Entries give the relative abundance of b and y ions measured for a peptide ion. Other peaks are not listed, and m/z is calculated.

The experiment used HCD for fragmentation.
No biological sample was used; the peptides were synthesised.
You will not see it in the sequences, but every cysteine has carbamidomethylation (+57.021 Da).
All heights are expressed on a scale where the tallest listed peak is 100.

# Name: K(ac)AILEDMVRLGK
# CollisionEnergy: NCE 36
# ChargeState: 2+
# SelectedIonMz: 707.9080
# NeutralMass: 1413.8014
    Peak m/z    intensity   assignment
======================================
     147.113           23           y1
     204.134            6           y2
     242.150          100           b2
     317.218            7           y3
     355.234           58           b3
     703.428           37           y6
     818.455           38           y7
     947.498           59           y8
    1060.582           69           y9
    1173.666           58          y10
    1244.703           24          y11

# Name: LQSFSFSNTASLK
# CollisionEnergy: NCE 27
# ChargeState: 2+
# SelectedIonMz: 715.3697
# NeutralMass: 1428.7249
    Peak m/z    intensity   assignment
======================================
     147.113            4           y1
     242.150           86           b2
     260.197            3           y2
     329.182           20           b3
     347.229            7           y3
     418.266            4           y4
     476.250            2           b4
     519.314            4           y5
     563.282            2           b5
     633.357            6           y6
     658.828            5       y12^2+
     720.389           20           y7
     867.457           19           y8
     954.489           37           y9
    1101.557           22          y10
    1188.589          100          y11

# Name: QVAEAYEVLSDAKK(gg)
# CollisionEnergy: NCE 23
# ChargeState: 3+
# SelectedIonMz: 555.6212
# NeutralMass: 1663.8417
    Peak m/z    intensity   assignment
======================================
     228.134            4           b2
     261.156            5           y1
     331.677            7        y5^2+
     388.219           18        y6^2+
     389.251            3           y2
     428.214            1           b4
     437.753            5        y7^2+
     460.288           11           y3
     499.251            5           b5
     575.315           25           y4
     583.806            8        y9^2+
     619.325           12       y10^2+
     662.347          100           y5
     683.846            5       y11^2+
     719.365           13       y12^2+
     775.431           44           y6
     791.357           40           b7
     874.499           11           y7
     890.425           34           b8
    1003.542            3           y8

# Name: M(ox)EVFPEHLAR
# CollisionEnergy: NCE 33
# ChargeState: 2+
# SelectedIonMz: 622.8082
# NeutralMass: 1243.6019
    Peak m/z    intensity   assignment
======================================
     175.119           10           y1
     246.156            5           y2
     277.085           39           b2
     359.240            5           y3
     361.701           17        y6^2+
     376.154           58           b3
     435.235            9        y7^2+
     484.769            2        y8^2+
     496.299           15           y4
     523.222            3           b4
     620.275            1           b5
     625.342            5           y5
     722.394          100           y6
     869.463           58           y7
     886.376            1           b7
     968.531           27           y8
    1097.574            3           y9

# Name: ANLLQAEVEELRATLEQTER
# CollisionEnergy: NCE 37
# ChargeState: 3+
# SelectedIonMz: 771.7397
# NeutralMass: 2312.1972
    Peak m/z    intensity   assignment
======================================
     175.119           18           y1
     186.087          100           b2
     299.171           47           b3
     304.162            2           y2
     405.209            2           y3
     412.255            4           b4
     533.268            9           y4
     552.294            2        y9^2+
     608.836           16       y10^2+
     662.310            4           y5
     673.357           12       y11^2+
     737.878            9       y12^2+
     775.394            4           y6
     787.413           21       y13^2+
     851.934           21       y14^2+
     876.442            5           y7
     887.453           69       y15^2+
     947.479           10           y8
     951.482           68       y16^2+
    1008.024           51       y17^2+
    1064.566           11       y18^2+

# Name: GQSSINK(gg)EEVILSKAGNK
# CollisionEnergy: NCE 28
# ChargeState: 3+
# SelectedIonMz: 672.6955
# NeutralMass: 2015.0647
    Peak m/z    intensity   assignment
======================================
     147.113            5           y1
     186.087           32           b2
     261.156            3           y2
     273.119            8           b3
     318.177            4           y3
     359.216            7        y7^2+
     360.151            3           b4
     389.214            8           y4
     415.758            9        y8^2+
     465.293            6        y9^2+
     517.309            7           y5
     544.254            6        b9^2+
     593.789            8       b10^2+
     604.341           35           y6
     650.331            4       b11^2+
     715.404           10       y12^2+
     717.425           43           y7
     772.426           30       y13^2+
     828.968           15       y14^2+
     830.509           28           y8
     872.484           37       y15^2+
     916.000          100       y16^2+
     929.578            9           y9
     958.459            3           b8
    1058.620            8          y10
    1087.501            8           b9
    1186.570           10          b10
    1299.654            3          b11

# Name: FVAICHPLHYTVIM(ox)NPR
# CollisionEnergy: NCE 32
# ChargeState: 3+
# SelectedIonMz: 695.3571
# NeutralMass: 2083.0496
    Peak m/z    intensity   assignment
======================================
     175.119           13           y1
     247.144           82           b2
     272.172           13           y2
     318.181           45           b3
     323.671            2        y5^2+
     386.215            5           y3
     431.265            3           b4
     533.250           11           y4
     538.279           10        b9^2+
     573.790           13        y9^2+
     619.811            2       b10^2+
     630.332            3       y10^2+
     646.334           26           y5
     670.334            5       b11^2+
     678.858           29       y11^2+
     728.355            4           b6
     745.403           17           y6
     747.388           17       y12^2+
     827.403           34       y13^2+
     846.450           34           y7
     883.945           29       y14^2+
     919.464          100       y15^2+
     938.492            4           b8
     968.998           10       y16^2+
    1009.514           30           y8
    1075.551            6           b9
    1146.572           13           y9
    1259.656            6          y10
    1339.662            2          b11
    1356.709           28          y11
    1493.768            2          y12

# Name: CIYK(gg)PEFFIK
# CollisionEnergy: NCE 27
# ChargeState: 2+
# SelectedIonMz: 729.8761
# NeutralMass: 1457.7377
    Peak m/z    intensity   assignment
======================================
     147.113           13           y1
     260.197            5           y2
     274.122           41           b2
     437.185           14           b3
     554.334            8           y4
     593.319           35        y8^2+
     679.323           23           b4
     780.429          100           y6
    1022.567           29           y7
    1185.630           76           y8